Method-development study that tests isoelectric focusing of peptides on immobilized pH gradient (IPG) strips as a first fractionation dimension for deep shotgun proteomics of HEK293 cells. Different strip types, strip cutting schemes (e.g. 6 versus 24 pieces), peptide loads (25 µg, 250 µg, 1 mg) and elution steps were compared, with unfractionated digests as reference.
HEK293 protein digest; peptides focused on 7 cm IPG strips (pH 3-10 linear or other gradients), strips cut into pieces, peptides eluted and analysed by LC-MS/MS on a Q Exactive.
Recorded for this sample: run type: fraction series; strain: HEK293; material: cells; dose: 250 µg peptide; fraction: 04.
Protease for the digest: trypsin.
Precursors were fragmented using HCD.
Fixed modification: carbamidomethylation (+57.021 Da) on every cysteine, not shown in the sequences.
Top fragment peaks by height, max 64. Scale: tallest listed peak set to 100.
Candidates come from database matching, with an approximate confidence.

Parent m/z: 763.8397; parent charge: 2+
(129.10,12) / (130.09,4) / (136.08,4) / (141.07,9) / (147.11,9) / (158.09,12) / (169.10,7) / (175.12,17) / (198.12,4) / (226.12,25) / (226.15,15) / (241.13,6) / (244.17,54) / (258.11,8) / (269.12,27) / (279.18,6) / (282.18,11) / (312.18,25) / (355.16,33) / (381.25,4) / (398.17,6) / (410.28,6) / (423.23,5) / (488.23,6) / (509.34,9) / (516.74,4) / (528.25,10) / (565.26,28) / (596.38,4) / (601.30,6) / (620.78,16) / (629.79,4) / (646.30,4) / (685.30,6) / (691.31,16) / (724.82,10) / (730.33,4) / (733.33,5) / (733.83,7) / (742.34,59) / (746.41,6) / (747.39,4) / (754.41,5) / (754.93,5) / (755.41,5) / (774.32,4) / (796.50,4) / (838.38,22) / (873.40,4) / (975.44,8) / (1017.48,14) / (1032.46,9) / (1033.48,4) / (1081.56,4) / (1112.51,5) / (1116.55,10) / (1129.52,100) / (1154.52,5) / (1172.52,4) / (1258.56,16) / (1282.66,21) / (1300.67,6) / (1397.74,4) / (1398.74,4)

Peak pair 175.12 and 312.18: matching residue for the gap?
gap=137.06; residue=histidine (H); residue mass=137.06

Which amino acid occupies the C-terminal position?
R (arginine).

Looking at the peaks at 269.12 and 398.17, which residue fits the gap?
A difference of 129.05 is observed; it matches glutamate (E), residue mass 129.04.

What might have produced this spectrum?
[+43.0058]-PQEPGHFYSEHR, high, 99%

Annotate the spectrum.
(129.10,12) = ? / (130.09,4) = ? / (136.08,4) = immonium Y / (141.07,9) = b1+ / (147.11,9) = ? / (158.09,12) = y1-NH3+ / (169.10,7) = ? / (175.12,17) = y1+ / (198.12,4) = ? / (226.12,25) = ? / (226.15,15) = ? / (241.13,6) = a2+ / (244.17,54) = ? / (258.11,8) = int QE / (269.12,27) = b2+ / (279.18,6) = ? / (282.18,11) = ? / (312.18,25) = y2+ / (355.16,33) = int QEP / (381.25,4) = ? / (398.17,6) = b3+ / (410.28,6) = ? / (423.23,5) = ? / (488.23,6) = y7++ / (509.34,9) = ? / (516.74,4) = y8++ / (528.25,10) = y4+ / (565.26,28) = y9++ / (596.38,4) = ? / (601.30,6) = ? / (620.78,16) = y10-H2O++ / (629.79,4) = y10++ / (646.30,4) = ? / (685.30,6) = y11-NH3++ / (691.31,16) = y5+ / (724.82,10) = ? / (730.33,4) = ? / (733.33,5) = ? / (733.83,7) = ? / (742.34,59) = ? / (746.41,6) = ? / (747.39,4) = ? / (754.41,5) = ? / (754.93,5) = ? / (755.41,5) = ? / (774.32,4) = ? / (796.50,4) = ? / (838.38,22) = y6+ / (873.40,4) = ? / (975.44,8) = y7+ / (1017.48,14) = ? / (1032.46,9) = y8+ / (1033.48,4) = ? / (1081.56,4) = ? / (1112.51,5) = ? / (1116.55,10) = ? / (1129.52,100) = y9+ / (1154.52,5) = ? / (1172.52,4) = ? / (1258.56,16) = y10+ / (1282.66,21) = ? / (1300.67,6) = ? / (1397.74,4) = ? / (1398.74,4) = ?